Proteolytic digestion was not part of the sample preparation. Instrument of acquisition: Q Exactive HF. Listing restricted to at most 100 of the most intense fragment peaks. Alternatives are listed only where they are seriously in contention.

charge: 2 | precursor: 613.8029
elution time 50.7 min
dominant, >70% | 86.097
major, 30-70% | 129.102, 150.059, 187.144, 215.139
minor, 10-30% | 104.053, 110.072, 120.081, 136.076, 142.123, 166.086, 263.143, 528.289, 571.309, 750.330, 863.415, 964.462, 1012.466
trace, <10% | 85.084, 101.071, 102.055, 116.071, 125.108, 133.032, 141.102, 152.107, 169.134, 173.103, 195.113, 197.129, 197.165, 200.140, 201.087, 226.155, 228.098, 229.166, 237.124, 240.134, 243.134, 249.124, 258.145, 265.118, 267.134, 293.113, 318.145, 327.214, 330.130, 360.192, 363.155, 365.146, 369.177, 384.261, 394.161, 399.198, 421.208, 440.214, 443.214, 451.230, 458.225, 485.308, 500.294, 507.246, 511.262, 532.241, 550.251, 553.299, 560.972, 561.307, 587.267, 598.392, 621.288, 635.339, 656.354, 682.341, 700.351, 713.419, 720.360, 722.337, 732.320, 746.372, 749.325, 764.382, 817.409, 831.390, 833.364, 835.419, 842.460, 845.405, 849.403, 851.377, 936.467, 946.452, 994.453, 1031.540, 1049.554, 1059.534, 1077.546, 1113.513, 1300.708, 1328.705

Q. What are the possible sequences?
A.
* LTYEKEAELM | almost certain

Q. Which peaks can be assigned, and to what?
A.
y1 150.06
y2 263.14
y6 720.36
y7 849.40
y8 1012.47
y9 1113.51
b2 215.14
b4 507.25
b5 635.34
b6 764.38
b7 835.42
b8 964.46
b9 1077.55
y7-H2O 831.39
y8-H2O 994.45
b2-H2O 197.13
b3-H2O 360.19
b6-H2O 746.37
b7-H2O 817.41
b8-H2O 946.45
b9-H2O 1059.53
a2 187.14
a8 936.47
a9 1049.55
int EA 201.09
int TY-CO 237.12
int EK-H2O 240.13
int EL 243.13
int EK 258.15
int TY 265.12
int YE 293.11
int EAE 330.13
int TYE 394.16
int YEK 421.21
int EAEL 443.21
int EKEA 458.23
int YEKE 550.25
L/I immonium 86.10
E immonium 102.06
M immonium 104.05
Y immonium 136.08
Probable second peptide in the scan: KAALTIDEKGTEAVGSTF, 3+, precursor 613.32. Ions: y1 166.09, b2 200.14, y2 267.13, b4 384.26, b5 485.31, b6 598.39, b7 713.42, b8 842.46, b13 1328.71